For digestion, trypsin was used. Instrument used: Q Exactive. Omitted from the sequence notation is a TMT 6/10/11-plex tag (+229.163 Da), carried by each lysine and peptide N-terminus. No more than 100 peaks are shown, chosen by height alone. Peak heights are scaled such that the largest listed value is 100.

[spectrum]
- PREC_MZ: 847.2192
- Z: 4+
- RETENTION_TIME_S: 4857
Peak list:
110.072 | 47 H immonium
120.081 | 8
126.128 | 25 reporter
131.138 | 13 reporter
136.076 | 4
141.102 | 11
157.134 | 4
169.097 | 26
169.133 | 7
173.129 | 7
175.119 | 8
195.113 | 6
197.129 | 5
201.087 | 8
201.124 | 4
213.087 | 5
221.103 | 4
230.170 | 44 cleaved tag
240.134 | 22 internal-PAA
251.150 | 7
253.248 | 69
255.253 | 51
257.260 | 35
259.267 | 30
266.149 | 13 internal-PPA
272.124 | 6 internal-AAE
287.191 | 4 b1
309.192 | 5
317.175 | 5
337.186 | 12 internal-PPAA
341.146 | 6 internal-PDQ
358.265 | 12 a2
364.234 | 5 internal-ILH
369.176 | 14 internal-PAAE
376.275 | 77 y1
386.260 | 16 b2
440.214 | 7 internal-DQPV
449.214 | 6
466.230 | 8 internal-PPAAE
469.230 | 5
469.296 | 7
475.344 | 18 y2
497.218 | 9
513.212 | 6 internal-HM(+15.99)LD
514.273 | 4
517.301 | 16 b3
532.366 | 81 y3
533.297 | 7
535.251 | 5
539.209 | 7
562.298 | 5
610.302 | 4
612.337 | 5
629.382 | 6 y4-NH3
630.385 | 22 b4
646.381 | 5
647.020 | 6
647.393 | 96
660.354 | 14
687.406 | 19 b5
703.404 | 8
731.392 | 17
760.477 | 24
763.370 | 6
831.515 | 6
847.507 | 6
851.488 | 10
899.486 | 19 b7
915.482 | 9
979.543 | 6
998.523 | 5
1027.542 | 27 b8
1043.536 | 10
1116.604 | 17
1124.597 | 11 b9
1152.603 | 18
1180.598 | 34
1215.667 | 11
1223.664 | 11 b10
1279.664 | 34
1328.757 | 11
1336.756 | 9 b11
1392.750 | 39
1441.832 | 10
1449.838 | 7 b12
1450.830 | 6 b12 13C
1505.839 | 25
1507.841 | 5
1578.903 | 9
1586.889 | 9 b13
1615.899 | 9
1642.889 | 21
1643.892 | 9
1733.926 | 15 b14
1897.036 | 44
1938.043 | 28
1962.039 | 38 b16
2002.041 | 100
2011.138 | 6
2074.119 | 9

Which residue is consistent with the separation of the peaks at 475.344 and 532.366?
The gap comes to 57.022. The residue that fits is glycine (G), residue mass 57.021.

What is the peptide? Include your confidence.
GVMLGPDQPVILHM(+15.99)LDIPPAAESLNGVK
ID confidence: almost certain, 99%
Alternative assignments: none

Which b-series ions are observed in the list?
b1, b2, b3, b4, b5, b7, b8, b9, b10, b11, b12, b13, b14 and b16.

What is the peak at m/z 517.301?
The signal at m/z 517.301 is annotated b3: the first 3 residues (GVM), charge 1+.